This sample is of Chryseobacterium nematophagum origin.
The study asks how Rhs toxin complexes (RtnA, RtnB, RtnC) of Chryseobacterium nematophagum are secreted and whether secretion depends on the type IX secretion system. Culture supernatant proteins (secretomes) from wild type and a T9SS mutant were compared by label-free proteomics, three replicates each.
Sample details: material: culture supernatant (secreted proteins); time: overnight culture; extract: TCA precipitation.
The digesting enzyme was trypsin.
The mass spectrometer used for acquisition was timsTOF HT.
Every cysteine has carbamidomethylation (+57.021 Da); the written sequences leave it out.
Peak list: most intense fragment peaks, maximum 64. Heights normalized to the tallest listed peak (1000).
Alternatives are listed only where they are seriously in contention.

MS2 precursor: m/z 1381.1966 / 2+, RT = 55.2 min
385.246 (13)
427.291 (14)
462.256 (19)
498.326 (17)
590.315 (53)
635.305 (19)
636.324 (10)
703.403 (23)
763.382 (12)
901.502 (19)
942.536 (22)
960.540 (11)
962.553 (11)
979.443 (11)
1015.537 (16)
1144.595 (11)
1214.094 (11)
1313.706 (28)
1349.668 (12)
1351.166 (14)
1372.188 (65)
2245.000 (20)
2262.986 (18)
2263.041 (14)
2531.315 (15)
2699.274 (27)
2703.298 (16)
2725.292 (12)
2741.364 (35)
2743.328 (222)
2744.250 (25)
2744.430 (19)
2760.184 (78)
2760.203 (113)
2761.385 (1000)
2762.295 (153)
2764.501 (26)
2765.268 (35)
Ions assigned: y4 at 462.256, y5 +Q at 590.315, y6 +I at 703.403, y8 +PT at 901.502, y9 +N at 1015.537, y12 +GIQ at 1313.706, y23 at 2531.315, b6 at 635.305, b9 +QSE at 979.443, precursor-H2O 2+ at 1372.188, precursor at 2761.385
Sequences that fit: {"TEYGAIQSELENLGIQNPTIQEVSK": "good"}
Modified residues: none | Elemental formula: C119H193N31O44 | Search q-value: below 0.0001 | Order not shown by the fragments: T1-E2, Y3-I6, Q7-E9, L10-L13, G14-Q16, P18-T19, E22-K25